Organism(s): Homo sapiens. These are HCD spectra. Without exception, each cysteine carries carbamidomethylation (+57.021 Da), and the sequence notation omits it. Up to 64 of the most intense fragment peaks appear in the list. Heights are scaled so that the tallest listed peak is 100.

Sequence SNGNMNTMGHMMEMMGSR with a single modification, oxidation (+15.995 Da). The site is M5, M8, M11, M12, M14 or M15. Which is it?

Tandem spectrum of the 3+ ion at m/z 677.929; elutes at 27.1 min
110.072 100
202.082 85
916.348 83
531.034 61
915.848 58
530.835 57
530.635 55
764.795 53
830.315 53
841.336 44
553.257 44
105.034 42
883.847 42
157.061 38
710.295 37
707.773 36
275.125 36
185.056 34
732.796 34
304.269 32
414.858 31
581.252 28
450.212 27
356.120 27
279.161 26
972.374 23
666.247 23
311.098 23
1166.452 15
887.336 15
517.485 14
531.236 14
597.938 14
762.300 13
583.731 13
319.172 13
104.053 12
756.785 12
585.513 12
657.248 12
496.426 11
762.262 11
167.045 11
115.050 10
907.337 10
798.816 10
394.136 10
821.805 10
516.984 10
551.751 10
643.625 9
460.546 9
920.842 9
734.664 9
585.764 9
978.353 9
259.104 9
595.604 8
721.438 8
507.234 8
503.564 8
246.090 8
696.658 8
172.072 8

The modification is on M8: SNGNMNTM[+15.9949]GHMMEMMGSR. Placement on M8 fits y11(2+) at 657.248, y12(2+) at 707.773 and y13(2+) at 764.795; placement on M5 does not. y10(2+) at 583.731, y8 at 972.374 and y10 at 1166.452 can be matched with the modification on M8, but not with it on M11. On the basis of y7 at 841.336, y8 at 972.374 and y10 at 1166.452, the site that fits is M8, not M12.

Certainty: 99%
What each peak is: {"319.172": "y3", "450.212": "y4", "581.252": "y5", "710.295": "y6", "841.336": "y7", "972.374": "y8", "1166.452": "y10", "583.731": "y10(2+)", "657.248": "y11(2+)", "707.773": "y12(2+)", "764.795": "y13(2+)", "830.315": "y14(2+)", "887.336": "y15(2+)", "915.848": "y16(2+)", "202.082": "b2", "259.104": "b3", "732.796": "y13-64(2+)", "821.805": "y14-17(2+)", "883.847": "y16-64(2+)", "907.337": "y16-17(2+)", "185.056": "b2-17", "356.120": "b4-17", "172.072": "NG internal", "246.090": "NM internal", "104.053": "Imm-M", "110.072": "Imm-H", "916.348": "y16(2+) M+1"}